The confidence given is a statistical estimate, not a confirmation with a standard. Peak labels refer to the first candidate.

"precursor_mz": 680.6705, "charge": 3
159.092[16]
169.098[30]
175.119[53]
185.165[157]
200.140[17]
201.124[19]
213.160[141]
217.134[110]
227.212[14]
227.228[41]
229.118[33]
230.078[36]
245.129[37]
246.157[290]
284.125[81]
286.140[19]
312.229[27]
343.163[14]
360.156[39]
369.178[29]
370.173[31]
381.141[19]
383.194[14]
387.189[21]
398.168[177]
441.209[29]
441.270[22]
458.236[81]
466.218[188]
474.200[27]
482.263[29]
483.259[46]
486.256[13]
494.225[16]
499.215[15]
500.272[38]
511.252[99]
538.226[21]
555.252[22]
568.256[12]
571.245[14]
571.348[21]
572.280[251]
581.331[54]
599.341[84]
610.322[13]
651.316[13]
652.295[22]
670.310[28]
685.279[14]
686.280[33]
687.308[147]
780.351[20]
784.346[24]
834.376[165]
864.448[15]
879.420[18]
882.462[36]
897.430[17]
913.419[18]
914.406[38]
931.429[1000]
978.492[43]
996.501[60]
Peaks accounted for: 175.119 = y1, 246.157 = y2, 458.236 = y4, 572.280 = y5, 687.308 = y6, 834.376 = y7, 931.429 = y8, 466.218 = y8++, 213.160 = b2, 312.229 = b3, 441.270 = b4, 599.341 = b6, 882.462 = b9, 996.501 = b10, 441.209 = y4-NH3, 555.252 = y5-NH3, 913.419 = y8-H2O, 914.406 = y8-NH3, 581.331 = b6-H2O, 864.448 = b9-H2O, 978.492 = b10-H2O, 185.165 = a2, 571.348 = a6, 169.098 = int. PA, 201.124 = int. VE-CO, 217.134 = int. PF-CO, 229.118 = int. VE, 230.078 = int. DN, 245.129 = int. PF, 284.125 = int. PAD, 286.140 = int. VEG, 343.163 = int. DNI, 360.156 = int. PFD, 387.189 = int. VEGT, 398.168 = int. PADN, 474.200 = int. PFDN, 511.252 = int. PADNI, 686.280 = int. PFDNPD
Match: LVVEGTPADNIPFDNPDAR
Reliability: 90%
Modified residues: none | Mass error: -3.1 ppm | Intensity explained: 87% | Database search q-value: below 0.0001 | Measured neutral mass: 2038.990 Da

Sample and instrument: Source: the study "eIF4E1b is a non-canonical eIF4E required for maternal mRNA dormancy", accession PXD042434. The analysed material came from Danio rerio. Proteins were cut into peptides with trypsin. Fragment ions were generated by HCD.